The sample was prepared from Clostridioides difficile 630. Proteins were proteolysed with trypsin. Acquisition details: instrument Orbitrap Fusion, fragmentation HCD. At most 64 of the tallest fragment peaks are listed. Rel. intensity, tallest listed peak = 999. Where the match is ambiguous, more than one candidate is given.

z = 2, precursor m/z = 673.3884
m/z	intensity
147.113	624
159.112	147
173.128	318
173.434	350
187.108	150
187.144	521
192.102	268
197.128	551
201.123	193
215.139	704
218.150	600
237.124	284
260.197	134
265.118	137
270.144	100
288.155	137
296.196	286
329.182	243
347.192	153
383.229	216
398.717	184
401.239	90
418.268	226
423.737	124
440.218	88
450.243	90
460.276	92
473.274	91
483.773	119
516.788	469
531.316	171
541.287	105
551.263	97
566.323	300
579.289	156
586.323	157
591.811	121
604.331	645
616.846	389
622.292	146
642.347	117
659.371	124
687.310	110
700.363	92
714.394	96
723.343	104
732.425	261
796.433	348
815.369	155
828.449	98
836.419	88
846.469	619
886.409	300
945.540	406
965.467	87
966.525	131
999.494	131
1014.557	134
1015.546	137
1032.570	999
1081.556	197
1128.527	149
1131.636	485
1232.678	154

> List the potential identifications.
ITVSVNKGEGTLK, probability 99%

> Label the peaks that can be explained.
[(147.113, "y1"), (159.112, "internal-VS-CO"), (173.128, "internal-TV-CO"), (187.108, "internal-VS"), (187.144, "a2"), (197.128, "b2-H2O"), (201.123, "internal-TV"), (215.139, "b2"), (260.197, "y2"), (270.144, "internal-TVS-H2O"), (288.155, "internal-TVS"), (296.196, "b3-H2O"), (383.229, "b4-H2O"), (401.239, "b4"), (418.268, "y4"), (423.737, "y8²⁺"), (473.274, "y9²⁺"), (516.788, "y10²⁺"), (566.323, "y11²⁺"), (586.323, "y6-H2O"), (604.331, "y6"), (616.846, "y12²⁺"), (732.425, "y7"), (846.469, "y8"), (945.540, "y9"), (1014.557, "y10-H2O"), (1015.546, "y10-NH3"), (1032.570, "y10"), (1131.636, "y11"), (1232.678, "y12")]
Likely co-fragmented peptide: YTDGLHQAIEAK, 2+, precursor 673.34. Ions: y2 218.150, b2 265.118, y3 347.192, y4 460.276, y5 531.316, y6 659.371, b6 687.310, y7 796.433, b7 815.369, b8 886.409, b9 999.494, b10 1128.527